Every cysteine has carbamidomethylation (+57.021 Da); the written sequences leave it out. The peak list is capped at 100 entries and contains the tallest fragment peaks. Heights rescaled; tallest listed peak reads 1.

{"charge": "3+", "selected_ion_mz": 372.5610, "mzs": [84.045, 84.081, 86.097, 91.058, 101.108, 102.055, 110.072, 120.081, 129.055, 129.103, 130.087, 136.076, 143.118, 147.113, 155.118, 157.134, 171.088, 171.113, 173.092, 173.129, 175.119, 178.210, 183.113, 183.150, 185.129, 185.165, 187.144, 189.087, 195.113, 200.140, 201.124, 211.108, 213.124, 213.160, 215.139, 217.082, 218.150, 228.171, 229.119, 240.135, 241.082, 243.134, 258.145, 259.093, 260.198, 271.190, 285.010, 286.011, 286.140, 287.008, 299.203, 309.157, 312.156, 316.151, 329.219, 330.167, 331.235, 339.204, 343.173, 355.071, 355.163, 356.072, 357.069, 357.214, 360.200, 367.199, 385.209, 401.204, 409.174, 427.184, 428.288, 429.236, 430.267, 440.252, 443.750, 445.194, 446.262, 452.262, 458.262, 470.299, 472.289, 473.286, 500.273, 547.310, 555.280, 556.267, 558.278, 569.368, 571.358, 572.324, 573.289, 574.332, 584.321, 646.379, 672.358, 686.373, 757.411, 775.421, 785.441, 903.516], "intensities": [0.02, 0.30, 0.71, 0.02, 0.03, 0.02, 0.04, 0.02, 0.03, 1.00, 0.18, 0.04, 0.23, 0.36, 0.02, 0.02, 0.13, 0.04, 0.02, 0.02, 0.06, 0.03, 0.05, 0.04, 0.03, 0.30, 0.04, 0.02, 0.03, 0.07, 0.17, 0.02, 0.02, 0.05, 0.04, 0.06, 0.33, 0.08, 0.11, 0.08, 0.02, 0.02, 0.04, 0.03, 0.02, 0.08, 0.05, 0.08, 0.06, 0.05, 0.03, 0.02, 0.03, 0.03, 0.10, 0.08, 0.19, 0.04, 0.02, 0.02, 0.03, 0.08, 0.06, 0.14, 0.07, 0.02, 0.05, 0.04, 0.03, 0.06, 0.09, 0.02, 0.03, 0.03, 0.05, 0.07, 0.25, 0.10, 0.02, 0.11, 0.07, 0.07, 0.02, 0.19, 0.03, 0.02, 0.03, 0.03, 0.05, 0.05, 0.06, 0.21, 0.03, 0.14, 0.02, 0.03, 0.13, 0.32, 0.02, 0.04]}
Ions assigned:
147.113,y1+
218.150,y2+
331.235,y3+
446.262,y4+
903.516,y8+
452.262,y8++
213.160,b2+
429.236,b4+
785.441,b7+
129.103,y1-H2O+
130.087,y1-NH3+
200.140,y2-H2O+
201.124,y2-NH3+
443.750,y8-NH3++
185.165,a2+
312.156,internal-ITD-H2O
330.167,internal-ITD
357.214,internal-DLK
458.262,internal-TDLK
470.299,internal-LKN[Deamidated]I
84.081,K-NH3 immonium
86.097,L/I immonium
101.108,K immonium
Best candidate: VITDLKN[Deamidated]IAK
Conf.: 0.99
Modified residues: deamidation on N7
Precursor error: +1.2 ppm
Intensity explained: 52%
Bonds covered: 6 of 9
Precursor neutral mass: 1114.661 Da

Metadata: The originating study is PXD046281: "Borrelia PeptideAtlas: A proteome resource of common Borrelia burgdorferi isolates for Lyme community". The sample under study is from Borreliella burgdorferi. Experimental condition: run type: fraction series; strain: B31-5A4; extract: total proteome, high pH reversed-phase fractionation; fraction: fraction 4.